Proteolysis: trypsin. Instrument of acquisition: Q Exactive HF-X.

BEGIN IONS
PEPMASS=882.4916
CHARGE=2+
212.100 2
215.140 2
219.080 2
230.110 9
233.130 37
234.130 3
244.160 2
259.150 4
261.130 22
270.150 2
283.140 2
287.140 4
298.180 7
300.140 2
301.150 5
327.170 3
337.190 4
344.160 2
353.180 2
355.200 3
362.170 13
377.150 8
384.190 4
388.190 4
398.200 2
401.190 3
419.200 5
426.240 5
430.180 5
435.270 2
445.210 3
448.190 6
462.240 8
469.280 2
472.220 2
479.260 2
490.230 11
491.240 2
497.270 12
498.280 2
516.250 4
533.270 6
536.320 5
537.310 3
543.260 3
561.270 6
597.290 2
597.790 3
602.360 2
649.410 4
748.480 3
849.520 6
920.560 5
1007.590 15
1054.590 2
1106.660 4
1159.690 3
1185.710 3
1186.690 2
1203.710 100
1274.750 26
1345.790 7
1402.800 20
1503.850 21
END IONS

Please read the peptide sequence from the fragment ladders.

The neutral mass of the precursor (m/z 882.4916, 2+) is 1762.969 Da.

We read the y series from the C-terminus, starting from water plus a proton (19.018):
y 435.270: +416.252 = an unresolved gap
y 536.320: +101.050 = T
y 649.410: +113.090 = L/I
y 748.480: +99.070 = V
y 849.520: +101.040 = T
y 920.560: +71.040 = A
y 1007.590: +87.030 = S
y 1106.660: +99.070 = V
y 1203.710: +97.050 = P
y 1274.750: +71.040 = A
y 1345.790: +71.040 = A
y 1402.800: +57.010 = G
y 1503.850: +101.050 = T
From the end of the y ladder to the whole peptide (MH+): 260.13 = a gap that may be L/I + M(+15.99), or P + Y (this step gives no order)

For the b series, read from the N-terminus and start from a proton (1.007):
b2 261.130: +260.123 = a gap that may be L/I + M(+15.99), or P + Y (this step gives no order)
b3 362.170: +101.040 = T
b4 419.200: +57.030 = G
b5 490.230: +71.030 = A
b6 561.270: +71.040 = A

That gives [260.123]TGAAPVSATVLT[416.252]; these steps do not settle the rest. Mass does not tell L from I, so L stands for either.

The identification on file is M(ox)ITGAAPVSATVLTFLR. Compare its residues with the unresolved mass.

260.123 Da is M(ox)I, whose residues add up to 260.119.
416.252 Da is FLR, whose residues add up to 416.254.
Peptide mass: 1762.965 Da (calculated).

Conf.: almost certain, 99%
Fragment ions:
215.140	internal-IT
233.130	a2
261.130	b2
301.150	internal-TGAA
344.160	b3-H2O
355.200	b4-CH4SO
362.170	b3
401.190	b4-H2O
419.200	b4
435.270	y3
462.240	a5
472.220	b5-H2O
490.230	b5
497.270	b6-CH4SO
536.320	y4
543.260	b6-H2O
561.270	b6
602.360	y11^2
649.410	y5
748.480	y6
849.520	y7
920.560	y8
1007.590	y9
1106.660	y10
1185.710	y11-H2O
1186.690	y11-NH3
1203.710	y11
1274.750	y12
1345.790	y13
1402.800	y14
1503.850	y15